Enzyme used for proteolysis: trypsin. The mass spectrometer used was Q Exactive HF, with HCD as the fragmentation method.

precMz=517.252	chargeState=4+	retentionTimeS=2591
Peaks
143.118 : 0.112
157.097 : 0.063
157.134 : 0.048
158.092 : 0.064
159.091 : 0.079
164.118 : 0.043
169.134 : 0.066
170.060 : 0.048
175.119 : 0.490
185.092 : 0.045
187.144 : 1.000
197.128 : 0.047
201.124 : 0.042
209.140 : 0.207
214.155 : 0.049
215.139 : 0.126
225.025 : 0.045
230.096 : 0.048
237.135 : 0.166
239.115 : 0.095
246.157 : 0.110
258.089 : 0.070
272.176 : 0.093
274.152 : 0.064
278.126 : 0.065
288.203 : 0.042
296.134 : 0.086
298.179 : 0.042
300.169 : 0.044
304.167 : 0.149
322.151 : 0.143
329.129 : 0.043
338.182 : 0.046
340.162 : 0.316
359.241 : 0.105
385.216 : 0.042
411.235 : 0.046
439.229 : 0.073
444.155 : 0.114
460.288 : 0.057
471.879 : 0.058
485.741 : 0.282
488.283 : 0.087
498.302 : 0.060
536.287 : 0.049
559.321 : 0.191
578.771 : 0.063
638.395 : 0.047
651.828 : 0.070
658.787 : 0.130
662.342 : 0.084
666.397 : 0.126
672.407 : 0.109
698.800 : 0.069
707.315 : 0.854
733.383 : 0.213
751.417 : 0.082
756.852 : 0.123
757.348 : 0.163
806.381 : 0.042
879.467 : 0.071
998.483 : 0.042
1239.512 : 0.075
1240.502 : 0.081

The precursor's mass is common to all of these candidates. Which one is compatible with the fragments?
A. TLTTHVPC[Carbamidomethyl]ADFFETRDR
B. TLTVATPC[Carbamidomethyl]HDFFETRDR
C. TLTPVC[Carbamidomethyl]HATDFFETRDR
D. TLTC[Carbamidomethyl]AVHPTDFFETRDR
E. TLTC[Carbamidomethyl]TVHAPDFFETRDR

A

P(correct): 99%
Ions assigned: y1 175.119; y4++ 274.152; y7++ 485.741; y9++ 578.771; y10++ 658.787; y11++ 707.315; y11+++ 471.879; y12++ 756.852; b2 215.139; y1-NH3 158.092; y6-NH3 806.381; y11-NH3++ 698.800; b2-H2O 197.128; b3-H2O 298.179; b5-H2O 536.287; a2 187.144; internal-HV-CO 209.140; internal-PC[Carbamidomethyl]-CO 230.096; internal-HV 237.135; internal-TH 239.115; internal-PC[Carbamidomethyl] 258.089; internal-TTH-H2O 322.151; internal-PC[Carbamidomethyl]A 329.129; internal-THV 338.182; internal-TTH 340.162; internal-TTHV 439.229; internal-PC[Carbamidomethyl]AD 444.155; y12++ isotope 757.348